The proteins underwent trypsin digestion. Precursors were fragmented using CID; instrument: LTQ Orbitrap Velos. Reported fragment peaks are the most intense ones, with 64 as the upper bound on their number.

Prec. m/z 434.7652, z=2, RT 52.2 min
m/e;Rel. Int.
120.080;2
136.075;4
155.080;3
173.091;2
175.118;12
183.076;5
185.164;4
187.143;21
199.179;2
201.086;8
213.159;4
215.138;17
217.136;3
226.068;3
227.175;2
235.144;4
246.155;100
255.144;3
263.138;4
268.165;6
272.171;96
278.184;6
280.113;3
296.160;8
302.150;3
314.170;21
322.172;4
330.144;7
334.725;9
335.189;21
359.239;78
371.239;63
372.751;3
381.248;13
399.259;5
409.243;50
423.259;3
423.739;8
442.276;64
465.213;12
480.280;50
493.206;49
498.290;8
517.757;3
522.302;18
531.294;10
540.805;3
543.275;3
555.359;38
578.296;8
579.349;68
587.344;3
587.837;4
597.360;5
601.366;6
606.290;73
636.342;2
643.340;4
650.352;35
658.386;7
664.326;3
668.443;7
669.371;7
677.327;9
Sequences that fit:
1. EAIIAVPR [0.99]
PTMs: none
Precursor mass error: -2.2 ppm
Cleavages seen: 6 of 7
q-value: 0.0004
Order taken from the database: E1-A2
Marked peaks: {"272.17": "y2", "579.35": "b6-H2O", "442.28": "y4", "371.24": "y3", "409.24": "b4-H2O", "480.28": "b5-H2O", "555.36": "y5", "314.17": "b3", "381.25": "IAVP internal", "175.12": "y1", "334.73": "y6++", "201.09": "b2", "498.29": "b5", "296.16": "b3-H2O", "668.44": "y6", "278.18": "y5++", "268.17": "AVP internal", "183.08": "b2-H2O", "597.36": "b6", "255.14": "y2-NH3", "199.18": "II-CO internal", "227.18": "II internal", "173.09": "a2"}